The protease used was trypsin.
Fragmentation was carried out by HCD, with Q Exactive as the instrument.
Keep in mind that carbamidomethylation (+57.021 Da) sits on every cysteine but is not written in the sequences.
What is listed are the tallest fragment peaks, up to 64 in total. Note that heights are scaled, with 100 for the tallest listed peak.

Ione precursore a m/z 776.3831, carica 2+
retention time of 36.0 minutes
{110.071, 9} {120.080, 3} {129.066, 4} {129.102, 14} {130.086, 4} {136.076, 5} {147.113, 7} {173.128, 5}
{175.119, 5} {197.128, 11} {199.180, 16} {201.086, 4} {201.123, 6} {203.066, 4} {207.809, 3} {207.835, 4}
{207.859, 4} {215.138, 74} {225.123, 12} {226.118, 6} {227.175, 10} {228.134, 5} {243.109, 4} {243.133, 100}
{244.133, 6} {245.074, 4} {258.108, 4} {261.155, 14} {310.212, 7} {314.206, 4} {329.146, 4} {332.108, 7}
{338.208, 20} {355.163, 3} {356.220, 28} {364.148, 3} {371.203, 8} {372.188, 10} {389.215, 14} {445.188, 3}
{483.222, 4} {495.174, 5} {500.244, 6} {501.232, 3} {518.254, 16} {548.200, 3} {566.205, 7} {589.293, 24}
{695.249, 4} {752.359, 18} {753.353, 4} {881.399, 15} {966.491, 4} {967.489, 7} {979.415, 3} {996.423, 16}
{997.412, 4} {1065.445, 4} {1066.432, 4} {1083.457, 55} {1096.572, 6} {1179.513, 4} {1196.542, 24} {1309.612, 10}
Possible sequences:
1) ELLLSDEYAEQNK	99%
Bond coverage: 11 of 12
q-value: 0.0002
Observed mass: 1550.752 Da
Annotation: b2 (243.133), a2 (215.138), y9 (1083.457), b3 (356.220), y10 (1196.542), y5 (589.293), b3-18 (338.208), y6 (752.359), y4 (518.254), y8 (996.423), internal-LL-28 (199.180), y7 (881.399), y1-18 (129.102), y2 (261.155), y3 (389.215), b2-18 (225.123), y3-17 (372.188), internal-LL (227.175), y3-18 (371.203), y1 (147.113), internal-SDE (332.108), internal-LS (201.123), y4-18 (500.244), internal-SDEY (495.174), internal-LS-28 (173.128), imm(Y) (136.076), y9-17 (1066.432), y1-17 (130.086), internal-EQ (258.108), y9-18 (1065.445), internal-LLS (314.206), internal-QN (243.109), y10-17 (1179.513), internal-SD (203.066), internal-AEQ (329.146), internal-DE (245.074), internal-AE (201.086), internal-EYA (364.148), y4-17 (501.232)